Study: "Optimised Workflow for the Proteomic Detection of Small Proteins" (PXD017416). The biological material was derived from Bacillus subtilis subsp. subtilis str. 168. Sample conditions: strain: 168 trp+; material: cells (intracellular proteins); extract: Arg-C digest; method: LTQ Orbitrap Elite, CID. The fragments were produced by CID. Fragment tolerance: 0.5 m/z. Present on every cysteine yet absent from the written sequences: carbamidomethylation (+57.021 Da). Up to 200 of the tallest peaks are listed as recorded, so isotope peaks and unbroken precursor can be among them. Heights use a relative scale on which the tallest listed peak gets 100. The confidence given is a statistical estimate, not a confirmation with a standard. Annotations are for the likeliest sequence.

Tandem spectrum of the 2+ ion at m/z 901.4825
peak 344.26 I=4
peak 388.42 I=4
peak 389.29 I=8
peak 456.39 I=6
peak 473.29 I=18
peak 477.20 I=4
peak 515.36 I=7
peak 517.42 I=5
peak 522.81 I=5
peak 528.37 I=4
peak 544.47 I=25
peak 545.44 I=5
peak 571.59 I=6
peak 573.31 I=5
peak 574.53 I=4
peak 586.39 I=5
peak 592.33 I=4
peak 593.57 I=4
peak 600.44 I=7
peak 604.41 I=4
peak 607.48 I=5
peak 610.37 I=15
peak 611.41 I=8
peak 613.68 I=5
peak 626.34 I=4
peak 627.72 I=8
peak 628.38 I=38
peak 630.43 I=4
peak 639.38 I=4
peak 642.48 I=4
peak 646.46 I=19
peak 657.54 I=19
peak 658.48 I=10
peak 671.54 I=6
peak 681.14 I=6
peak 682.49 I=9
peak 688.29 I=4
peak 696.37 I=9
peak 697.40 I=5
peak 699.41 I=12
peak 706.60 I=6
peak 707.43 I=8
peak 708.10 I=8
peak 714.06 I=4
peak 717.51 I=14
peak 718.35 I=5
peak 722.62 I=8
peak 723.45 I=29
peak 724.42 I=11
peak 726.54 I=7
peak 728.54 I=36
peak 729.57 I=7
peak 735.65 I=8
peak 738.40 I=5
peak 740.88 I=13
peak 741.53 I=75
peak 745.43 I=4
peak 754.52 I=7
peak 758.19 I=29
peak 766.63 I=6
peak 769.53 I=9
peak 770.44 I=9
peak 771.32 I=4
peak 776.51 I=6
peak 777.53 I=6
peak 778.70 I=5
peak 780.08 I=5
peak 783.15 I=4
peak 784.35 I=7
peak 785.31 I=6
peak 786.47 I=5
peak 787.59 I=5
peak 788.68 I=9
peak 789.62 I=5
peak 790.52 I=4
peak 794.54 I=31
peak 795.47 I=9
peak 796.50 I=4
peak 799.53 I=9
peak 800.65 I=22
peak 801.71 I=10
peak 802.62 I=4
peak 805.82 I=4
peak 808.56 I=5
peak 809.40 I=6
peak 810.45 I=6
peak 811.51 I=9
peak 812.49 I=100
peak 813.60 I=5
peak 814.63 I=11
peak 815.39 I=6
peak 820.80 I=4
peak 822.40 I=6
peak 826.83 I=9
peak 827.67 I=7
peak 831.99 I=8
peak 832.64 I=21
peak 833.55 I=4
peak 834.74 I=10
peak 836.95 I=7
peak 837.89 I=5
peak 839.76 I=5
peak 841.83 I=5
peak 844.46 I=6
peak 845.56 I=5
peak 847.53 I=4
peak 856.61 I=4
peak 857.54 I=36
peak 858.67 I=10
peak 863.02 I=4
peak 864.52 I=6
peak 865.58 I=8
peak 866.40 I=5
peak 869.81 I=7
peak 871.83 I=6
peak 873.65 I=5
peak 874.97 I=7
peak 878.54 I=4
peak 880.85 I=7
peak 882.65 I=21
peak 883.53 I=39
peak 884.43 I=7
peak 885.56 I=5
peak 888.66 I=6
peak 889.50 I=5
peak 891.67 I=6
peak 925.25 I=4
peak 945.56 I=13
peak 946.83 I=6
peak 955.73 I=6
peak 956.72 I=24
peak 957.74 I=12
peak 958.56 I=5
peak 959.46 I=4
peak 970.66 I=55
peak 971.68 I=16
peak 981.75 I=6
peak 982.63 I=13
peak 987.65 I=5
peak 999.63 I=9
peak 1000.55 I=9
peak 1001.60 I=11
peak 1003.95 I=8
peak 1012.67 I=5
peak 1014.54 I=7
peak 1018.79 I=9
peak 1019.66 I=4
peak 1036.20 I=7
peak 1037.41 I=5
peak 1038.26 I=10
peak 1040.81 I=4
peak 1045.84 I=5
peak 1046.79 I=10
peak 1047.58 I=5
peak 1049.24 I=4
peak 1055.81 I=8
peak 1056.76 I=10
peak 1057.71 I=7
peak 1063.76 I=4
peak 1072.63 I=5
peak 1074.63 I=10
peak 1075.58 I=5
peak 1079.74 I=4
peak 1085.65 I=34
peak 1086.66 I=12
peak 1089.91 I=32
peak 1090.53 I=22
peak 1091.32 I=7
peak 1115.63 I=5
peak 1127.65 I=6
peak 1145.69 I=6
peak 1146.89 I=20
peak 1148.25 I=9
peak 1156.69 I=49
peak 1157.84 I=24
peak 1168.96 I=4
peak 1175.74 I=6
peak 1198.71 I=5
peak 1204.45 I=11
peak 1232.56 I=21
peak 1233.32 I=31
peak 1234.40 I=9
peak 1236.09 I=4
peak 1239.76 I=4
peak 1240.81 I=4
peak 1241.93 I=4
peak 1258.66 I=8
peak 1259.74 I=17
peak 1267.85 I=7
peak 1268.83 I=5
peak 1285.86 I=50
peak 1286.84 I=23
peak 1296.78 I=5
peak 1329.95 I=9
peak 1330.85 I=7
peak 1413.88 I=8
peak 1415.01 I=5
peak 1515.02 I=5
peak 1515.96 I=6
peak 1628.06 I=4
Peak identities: b4 at 389.29; y4-NH3 at 456.39; y4 at 473.29; b5 at 517.42; y5 at 544.47; y5 13C at 545.44; b6-H2O at 628.38; b6 at 646.46; y6 at 657.54; y6 13C at 658.48; b7-H2O at 699.41; b7 at 717.51; b7 13C at 718.35; y7 at 728.54; y7 13C at 729.57; y14 2+ or b15 2+ at 758.19; y8 at 857.54; y8 13C at 858.67; b9 at 945.56; y9 at 970.66; y9 13C at 971.68; b10 at 1074.63; b10 13C at 1075.58; y10 at 1085.65; y10 13C at 1086.66; b11-H2O at 1127.65; b11 at 1145.69; y11 at 1156.69; y11 13C at 1157.84; b12 at 1258.66; y12 at 1285.86; y12 13C at 1286.84; y13 at 1413.88; y13 13C at 1415.01
Sequences that fit: {"SSITKEADLEALAGQLR": "very high, 99%"}
PTMs: none
Calculated mass: 1800.9581 Da
Share of listed intensity explained: 30%
Bond coverage: 10 of 16
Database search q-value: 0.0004
Precursor neutral mass: 1800.950 Da
Residues the ladder does not order: S1-T4, G14-R17